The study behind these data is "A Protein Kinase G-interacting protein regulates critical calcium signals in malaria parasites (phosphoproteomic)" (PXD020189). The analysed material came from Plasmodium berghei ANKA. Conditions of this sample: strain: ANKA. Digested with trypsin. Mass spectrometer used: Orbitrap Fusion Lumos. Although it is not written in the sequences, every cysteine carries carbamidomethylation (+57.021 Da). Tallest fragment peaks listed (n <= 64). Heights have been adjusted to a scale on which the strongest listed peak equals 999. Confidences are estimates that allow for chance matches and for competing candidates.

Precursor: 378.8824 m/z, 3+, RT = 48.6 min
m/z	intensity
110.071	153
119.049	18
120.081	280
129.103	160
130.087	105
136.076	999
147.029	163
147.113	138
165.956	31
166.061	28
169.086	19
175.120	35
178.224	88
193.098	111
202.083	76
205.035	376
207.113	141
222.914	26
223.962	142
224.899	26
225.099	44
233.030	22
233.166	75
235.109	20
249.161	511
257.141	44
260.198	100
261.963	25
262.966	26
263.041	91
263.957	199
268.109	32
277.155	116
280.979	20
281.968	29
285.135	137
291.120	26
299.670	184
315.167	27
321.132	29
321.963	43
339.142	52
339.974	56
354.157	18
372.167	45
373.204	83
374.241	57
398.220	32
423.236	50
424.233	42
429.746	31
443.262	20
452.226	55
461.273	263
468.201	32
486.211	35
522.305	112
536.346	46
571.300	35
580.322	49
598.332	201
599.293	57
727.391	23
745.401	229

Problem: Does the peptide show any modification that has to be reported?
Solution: No, none to report.

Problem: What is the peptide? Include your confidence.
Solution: LYIFHSNLK, 0.99

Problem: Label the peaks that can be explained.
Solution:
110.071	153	imm(H)
119.049	18	n/a
120.081	280	imm(F)
129.103	160	y1-H2O
130.087	105	y1-NH3
136.076	999	imm(Y)
147.029	163	n/a
147.113	138	y1
165.956	31	n/a
166.061	28	n/a
169.086	19	n/a
175.120	35	n/a
178.224	88	n/a
193.098	111	n/a
202.083	76	SN internal
205.035	376	n/a
207.113	141	n/a
222.914	26	n/a
223.962	142	n/a
224.899	26	n/a
225.099	44	HS internal
233.030	22	n/a
233.166	75	n/a
235.109	20	n/a
249.161	511	a2
257.141	44	FH-CO internal
260.198	100	y2
261.963	25	n/a
262.966	26	n/a
263.041	91	n/a
263.957	199	n/a
268.109	32	n/a
277.155	116	b2
280.979	20	n/a
281.968	29	n/a
285.135	137	FH internal
291.120	26	n/a
299.670	184	y5²⁺
315.167	27	SNL internal
321.132	29	HSN-H2O internal
321.963	43	n/a
339.142	52	HSN internal
339.974	56	n/a
354.157	18	FHS-H2O internal
372.167	45	FHS internal
373.204	83	y6²⁺
374.241	57	y3
398.220	32	IFH internal
423.236	50	n/a
424.233	42	n/a
429.746	31	y7²⁺
443.262	20	y4-H2O
452.226	55	HSNL internal
461.273	263	y4
468.201	32	n/a
486.211	35	FHSN internal
522.305	112	n/a
536.346	46	n/a
571.300	35	n/a
580.322	49	y5-H2O
598.332	201	y5
599.293	57	n/a
727.391	23	y6-H2O
745.401	229	y6

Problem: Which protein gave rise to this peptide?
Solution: Osmiophilic body protein G377 (PBANKA_1463000, A0A509B231), residues 1310 to 1318.